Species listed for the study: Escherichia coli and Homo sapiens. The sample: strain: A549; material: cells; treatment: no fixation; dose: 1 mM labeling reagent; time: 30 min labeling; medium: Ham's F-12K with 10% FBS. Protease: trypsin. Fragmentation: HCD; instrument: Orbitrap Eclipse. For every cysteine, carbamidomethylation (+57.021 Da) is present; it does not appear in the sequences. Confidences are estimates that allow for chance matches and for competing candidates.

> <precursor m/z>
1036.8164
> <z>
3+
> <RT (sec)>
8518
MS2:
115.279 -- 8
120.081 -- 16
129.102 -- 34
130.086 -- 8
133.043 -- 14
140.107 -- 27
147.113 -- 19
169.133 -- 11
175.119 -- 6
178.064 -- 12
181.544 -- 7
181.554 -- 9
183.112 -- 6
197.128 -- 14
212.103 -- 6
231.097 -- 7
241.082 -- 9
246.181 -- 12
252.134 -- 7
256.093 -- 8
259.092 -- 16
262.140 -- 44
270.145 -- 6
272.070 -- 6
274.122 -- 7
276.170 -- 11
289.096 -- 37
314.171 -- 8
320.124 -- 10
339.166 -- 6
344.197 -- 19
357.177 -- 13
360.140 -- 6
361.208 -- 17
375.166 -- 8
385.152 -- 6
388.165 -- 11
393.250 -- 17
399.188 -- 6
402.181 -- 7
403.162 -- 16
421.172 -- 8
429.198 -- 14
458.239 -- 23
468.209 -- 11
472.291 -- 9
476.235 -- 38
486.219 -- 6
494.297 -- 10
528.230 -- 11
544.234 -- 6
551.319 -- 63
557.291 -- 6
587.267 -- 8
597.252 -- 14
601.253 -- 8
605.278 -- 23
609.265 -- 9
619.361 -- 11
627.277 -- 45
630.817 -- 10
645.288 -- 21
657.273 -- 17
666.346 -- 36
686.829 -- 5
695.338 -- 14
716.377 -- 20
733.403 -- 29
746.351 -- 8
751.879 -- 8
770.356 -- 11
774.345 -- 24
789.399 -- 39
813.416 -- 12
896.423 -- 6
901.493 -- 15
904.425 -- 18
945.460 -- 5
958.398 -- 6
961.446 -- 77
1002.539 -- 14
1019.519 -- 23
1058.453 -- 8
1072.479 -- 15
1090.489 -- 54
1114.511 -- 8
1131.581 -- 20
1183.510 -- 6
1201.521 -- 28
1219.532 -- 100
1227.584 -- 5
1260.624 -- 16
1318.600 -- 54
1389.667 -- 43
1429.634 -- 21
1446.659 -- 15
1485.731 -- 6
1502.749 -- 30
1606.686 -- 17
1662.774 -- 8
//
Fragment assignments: 120.08 [immonium F], 129.10 [y1-H2O], 130.09 [y1-NH3], 133.04 [immonium C(cam)], 147.11 [y1], 169.13 [int. PV-CO], 197.13 [int. PV], 212.10 [int. NP], 231.10 [int. TE], 241.08 [int. EE-H2O], 252.13 [int. PAT-H2O], 259.09 [int. EE], 262.14 [y2], 270.15 [int. PAT], 274.12 [int. LC], 276.17 [b2], 289.10 [int. CQ], 314.17 [int. K(+56.03)E], 339.17 [int. QVE-H2O], 344.20 [int. FPV], 357.18 [int. QVE], 360.14 [int. TEE], 361.21 [y3], 385.15 [int. ELC-H2O], 388.17 [int. CQV], 399.19 [int. PATE], 402.18 [int. LCQ], 403.16 [int. ELC], 429.20 [int. DK(+56.03)E], 458.24 [int. PVFN], 472.29 [b4], 476.24 [y4], 486.22 [int. QVEE], 528.23 [int. PATEE], 557.29 [b10-H2O^2], 587.27 [y5-H2O], 605.28 [y5], 619.36 [b5], 630.82 [b11^2], 657.27 [int. PATEEE], 686.83 [b12-NH3^2], 695.34 [b12^2], 716.38 [b6-NH3], 733.40 [b6], 751.88 [b13^2], 789.40 [y6], 901.49 [b8], 904.43 [y7], 945.46 [b16^2], 961.45 [y8], 1002.54 [b9], 1072.48 [y9-H2O], 1090.49 [y9], 1131.58 [b10], 1201.52 [y10-H2O], 1219.53 [y10], 1260.62 [b11], 1318.60 [y11], 1389.67 [b12], 1429.63 [y12-NH3], 1446.66 [y12], 1485.73 [b13-NH3], 1502.75 [b13], 1606.69 [y13], 1662.77 [b14]
Potential peptides:
#1 KFPVFNPATEEELCQVEEGDK(+56.03)EDVDK (0.90)
Modifications: propionylation on K21
Monoisotopic mass: 3107.4281 Da
Mass error: -0.2 ppm
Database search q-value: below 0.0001
From protein: Aldehyde dehydrogenase 1A1 (ALDH1A1, P00352)
Location: 37-62
Measured neutral mass: 3107.427 Da